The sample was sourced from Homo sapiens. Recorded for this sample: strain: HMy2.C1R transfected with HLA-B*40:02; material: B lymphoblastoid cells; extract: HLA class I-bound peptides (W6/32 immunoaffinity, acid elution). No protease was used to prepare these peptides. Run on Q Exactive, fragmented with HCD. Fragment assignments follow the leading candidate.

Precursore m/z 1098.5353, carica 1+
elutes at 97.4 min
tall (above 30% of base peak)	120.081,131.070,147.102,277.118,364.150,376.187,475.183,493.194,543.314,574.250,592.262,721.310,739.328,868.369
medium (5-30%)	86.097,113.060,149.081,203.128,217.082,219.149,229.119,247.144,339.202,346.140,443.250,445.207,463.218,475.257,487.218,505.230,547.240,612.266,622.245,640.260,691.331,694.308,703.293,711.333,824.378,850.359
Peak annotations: imm L/I at 86.097, imm F at 120.081, b2 at 277.118, b3 at 364.150, int EFV at 376.187, int SEFV at 463.218, b4-18 at 475.183, int FVEV at 475.257, b4 at 493.194, int EFVE at 505.230, a5 at 612.266, b5-18 at 622.245, b5 at 640.260, a6 at 711.333, b6-18 at 721.310, b6 at 739.328, b7-18 at 850.359, b7 at 868.369
Top hit: FESEFVEVL (99%)
Formula: C52H75N9O17; Calculated monoisotopic mass: 1097.5281 Da; Precursor error: -0.1 ppm; Intensity explained: 50%; Species: Homo sapiens; Neutral mass: 1097.528 Da; Residues the ladder does not order: F1-E2, V8-L9